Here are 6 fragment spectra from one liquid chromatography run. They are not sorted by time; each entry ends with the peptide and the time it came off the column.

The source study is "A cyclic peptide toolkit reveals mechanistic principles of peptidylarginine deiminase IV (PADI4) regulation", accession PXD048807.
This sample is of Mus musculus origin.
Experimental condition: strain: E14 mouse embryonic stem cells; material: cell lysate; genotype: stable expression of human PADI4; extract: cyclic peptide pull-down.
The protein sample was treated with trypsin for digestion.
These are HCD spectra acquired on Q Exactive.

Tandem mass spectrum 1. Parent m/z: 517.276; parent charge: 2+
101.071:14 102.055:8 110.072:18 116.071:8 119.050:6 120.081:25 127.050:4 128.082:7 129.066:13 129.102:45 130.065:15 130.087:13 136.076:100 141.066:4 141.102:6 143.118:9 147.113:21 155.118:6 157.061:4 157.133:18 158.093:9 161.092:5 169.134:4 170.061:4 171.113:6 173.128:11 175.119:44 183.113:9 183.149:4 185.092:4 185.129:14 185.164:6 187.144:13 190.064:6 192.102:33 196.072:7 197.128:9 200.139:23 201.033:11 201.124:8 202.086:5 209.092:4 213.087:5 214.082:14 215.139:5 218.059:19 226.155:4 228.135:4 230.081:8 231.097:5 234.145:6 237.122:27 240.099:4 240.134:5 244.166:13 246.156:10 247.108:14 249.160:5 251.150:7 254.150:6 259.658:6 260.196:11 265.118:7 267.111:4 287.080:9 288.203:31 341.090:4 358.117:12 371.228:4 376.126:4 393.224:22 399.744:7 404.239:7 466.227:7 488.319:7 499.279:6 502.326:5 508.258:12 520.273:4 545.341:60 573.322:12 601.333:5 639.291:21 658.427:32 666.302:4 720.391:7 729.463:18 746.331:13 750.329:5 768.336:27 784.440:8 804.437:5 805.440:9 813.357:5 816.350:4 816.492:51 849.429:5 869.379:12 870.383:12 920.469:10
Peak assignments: 158.093: y1-NH3, 175.119: y1, 190.064: a2, 218.059: b2, 287.080: b3-H2O, 288.203: y2, 358.117: b4-H2O, 371.228: int IGTV, 376.126: b4, 399.744: y8-H2O++, 488.319: y4, 545.341: y5, 658.427: y6, 729.463: y7, 816.492: y8
Proposed sequence: GC[Carbamidomethyl]SAIGTVLR 0.99
Elution time: 43.1 minutes

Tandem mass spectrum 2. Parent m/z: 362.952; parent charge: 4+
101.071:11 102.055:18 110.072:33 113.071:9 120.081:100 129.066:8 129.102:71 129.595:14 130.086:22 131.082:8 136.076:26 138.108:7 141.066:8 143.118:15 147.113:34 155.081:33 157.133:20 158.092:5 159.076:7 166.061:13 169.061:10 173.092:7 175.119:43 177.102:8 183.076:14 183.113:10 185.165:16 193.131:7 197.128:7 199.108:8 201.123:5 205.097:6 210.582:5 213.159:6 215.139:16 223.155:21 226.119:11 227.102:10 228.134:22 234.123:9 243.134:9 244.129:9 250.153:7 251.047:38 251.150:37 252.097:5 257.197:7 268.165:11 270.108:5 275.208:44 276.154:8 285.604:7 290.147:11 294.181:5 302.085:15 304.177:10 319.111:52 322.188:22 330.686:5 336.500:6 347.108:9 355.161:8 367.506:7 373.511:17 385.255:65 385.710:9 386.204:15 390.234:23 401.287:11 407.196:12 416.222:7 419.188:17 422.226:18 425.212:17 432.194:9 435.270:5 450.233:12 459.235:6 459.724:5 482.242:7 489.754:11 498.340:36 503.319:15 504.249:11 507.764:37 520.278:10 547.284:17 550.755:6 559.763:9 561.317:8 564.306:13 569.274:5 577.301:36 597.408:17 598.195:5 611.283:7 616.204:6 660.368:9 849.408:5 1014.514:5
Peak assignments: 101.071: imm(Q), 102.055: imm(E), 110.072: imm(H), 157.133: a2, 158.092: y1-NH3, 175.119: y1, 290.147: y2, 304.177: b3-H2O, 322.188: b3, 330.686: y5++, 385.710: y6-H2O++, 419.188: y3, 422.226: y10+++, 435.270: b4, 450.233: y7-H2O++, 459.235: y7++, 507.764: y8++, 547.284: y4, 564.306: y9++, 660.368: y5, 1014.514: y8
Proposed sequence: AIHLPEQLKEDR 0.99
Elution time: 40.5 minutes

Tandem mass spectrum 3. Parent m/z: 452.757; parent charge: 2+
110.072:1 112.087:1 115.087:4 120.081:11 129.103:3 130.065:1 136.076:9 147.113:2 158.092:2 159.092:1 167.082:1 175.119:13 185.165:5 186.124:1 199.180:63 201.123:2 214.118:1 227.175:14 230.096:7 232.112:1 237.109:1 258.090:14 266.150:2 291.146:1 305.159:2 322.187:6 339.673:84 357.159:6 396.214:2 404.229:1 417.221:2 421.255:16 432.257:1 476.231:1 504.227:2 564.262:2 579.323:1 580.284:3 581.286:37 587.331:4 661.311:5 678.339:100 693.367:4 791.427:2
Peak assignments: 112.087: imm(R-NH3), 120.081: imm(F), 158.092: y1-NH3, 175.119: y1, 199.180: a2, 227.175: b2, 230.096: int PC[Carbamidomethyl]-CO, 258.090: int PC[Carbamidomethyl], 291.146: y4++, 305.159: y2-NH3, 322.187: y2, 339.673: y5++, 357.159: int PC[Carbamidomethyl]V, 396.214: y6++, 404.229: y3-NH3, 421.255: y3, 504.227: int PC[Carbamidomethyl]VF, 564.262: y4-NH3, 581.286: y4, 661.311: y5-NH3, 678.339: y5, 791.427: y6
Proposed sequence: ILPC[Carbamidomethyl]VFR 0.99
Elution time: 50.6 minutes

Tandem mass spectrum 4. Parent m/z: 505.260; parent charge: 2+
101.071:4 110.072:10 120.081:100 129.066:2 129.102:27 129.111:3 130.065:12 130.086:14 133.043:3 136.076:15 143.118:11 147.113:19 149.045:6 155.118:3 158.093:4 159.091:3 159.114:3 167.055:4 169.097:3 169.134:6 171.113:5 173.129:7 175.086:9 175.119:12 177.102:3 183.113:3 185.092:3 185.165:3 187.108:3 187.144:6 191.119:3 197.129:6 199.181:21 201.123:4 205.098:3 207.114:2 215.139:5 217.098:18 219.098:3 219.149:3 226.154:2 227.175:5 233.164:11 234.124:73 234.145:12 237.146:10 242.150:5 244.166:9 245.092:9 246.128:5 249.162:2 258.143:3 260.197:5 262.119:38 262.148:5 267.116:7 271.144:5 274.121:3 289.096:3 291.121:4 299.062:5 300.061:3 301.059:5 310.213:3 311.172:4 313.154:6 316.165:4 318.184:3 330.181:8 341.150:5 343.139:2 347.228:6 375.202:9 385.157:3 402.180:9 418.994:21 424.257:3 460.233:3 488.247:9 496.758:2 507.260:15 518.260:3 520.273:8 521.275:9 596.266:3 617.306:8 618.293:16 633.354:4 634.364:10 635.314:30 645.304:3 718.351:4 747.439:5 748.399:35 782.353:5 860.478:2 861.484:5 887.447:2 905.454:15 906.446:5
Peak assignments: 101.071: imm(Q), 120.081: imm(F), 129.102: y1-H2O, 130.086: y1-NH3, 133.043: imm(C(cam)), 147.113: y1, 173.129: int LS-CO, 183.113: int LS-H2O, 201.123: int LS, 234.124: a2, 234.145: y2, 242.150: int IQ, 245.092: b2-NH3, 246.128: int C[Carbamidomethyl]L-CO, 262.119: b2, 274.121: int C[Carbamidomethyl]L, 289.096: int QC[Carbamidomethyl], 347.228: y3, 375.202: b3, 402.180: int IQC[Carbamidomethyl], 507.260: y4, 617.306: y5-H2O, 618.293: y5-NH3, 635.314: y5, 748.399: y6
Proposed sequence: NFIQC[Carbamidomethyl]LSK 0.99
Elution time: 47.5 minutes

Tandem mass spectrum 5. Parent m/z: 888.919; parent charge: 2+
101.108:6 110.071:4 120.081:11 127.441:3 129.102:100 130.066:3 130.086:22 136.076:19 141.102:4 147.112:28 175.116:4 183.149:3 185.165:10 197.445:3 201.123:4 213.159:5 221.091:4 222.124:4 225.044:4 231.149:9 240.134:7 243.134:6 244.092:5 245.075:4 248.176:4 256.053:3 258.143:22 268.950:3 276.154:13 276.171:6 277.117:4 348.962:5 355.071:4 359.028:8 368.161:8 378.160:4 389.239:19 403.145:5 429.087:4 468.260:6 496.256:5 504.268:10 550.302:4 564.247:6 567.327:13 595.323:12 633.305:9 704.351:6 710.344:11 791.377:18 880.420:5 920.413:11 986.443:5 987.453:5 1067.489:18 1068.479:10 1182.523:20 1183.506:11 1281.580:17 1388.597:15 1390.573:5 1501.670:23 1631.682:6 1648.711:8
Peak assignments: 101.108: a1, 120.081: imm(F), 129.102: y1-H2O, 130.086: y1-NH3, 136.076: imm(Y), 147.112: y1, 221.091: int GY, 243.134: int LE, 245.075: int ED, 248.176: a2, 258.143: y2-H2O, 276.154: y2, 276.171: b2, 277.117: int FE, 368.161: int FGY, 389.239: y3, 403.145: int SAED, 468.260: a4, 496.256: b4, 504.268: y4, 564.247: b10-NH3++, 567.327: a5, 595.323: b5, 633.305: y5, 704.351: y6, 710.344: b6, 791.377: y7, 880.420: p-NH3++, 920.413: y8, 986.443: b8, 987.453: b8 iso1, 1067.489: y9, 1182.523: y10, 1281.580: y11, 1388.597: b12, 1501.670: b13, 1631.682: y14-NH3, 1648.711: y14
Proposed sequence: KFGYVDFESAEDLEK 0.99
Elution time: 52.9 minutes

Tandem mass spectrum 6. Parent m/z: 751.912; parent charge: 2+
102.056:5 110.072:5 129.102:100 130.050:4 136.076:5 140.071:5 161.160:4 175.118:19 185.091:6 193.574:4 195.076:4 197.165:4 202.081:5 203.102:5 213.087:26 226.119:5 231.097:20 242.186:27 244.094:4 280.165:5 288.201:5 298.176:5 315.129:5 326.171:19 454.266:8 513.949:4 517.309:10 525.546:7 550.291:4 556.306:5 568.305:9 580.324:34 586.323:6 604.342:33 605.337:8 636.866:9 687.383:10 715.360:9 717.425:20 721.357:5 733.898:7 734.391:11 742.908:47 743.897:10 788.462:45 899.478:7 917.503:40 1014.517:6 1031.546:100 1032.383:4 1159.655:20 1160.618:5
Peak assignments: 102.056: a1, 175.118: y1, 203.102: a2, 213.087: b2-H2O, 231.097: b2, 242.186: int LK, 244.094: int NE, 288.201: y2, 315.129: int NEA, 326.171: b3-H2O, 454.266: b4-H2O, 517.309: y4, 568.305: b5-H2O, 580.324: y10++, 586.323: b5, 604.342: y5, 636.866: y11++, 687.383: y12++, 715.360: b6, 717.425: y6, 742.908: p-H2O++, 788.462: y7, 899.478: b8, 917.503: y8, 1014.517: y9-NH3, 1031.546: y9
Proposed sequence: ETLKNEALSTQLR 0.99
Elution time: 40.0 minutes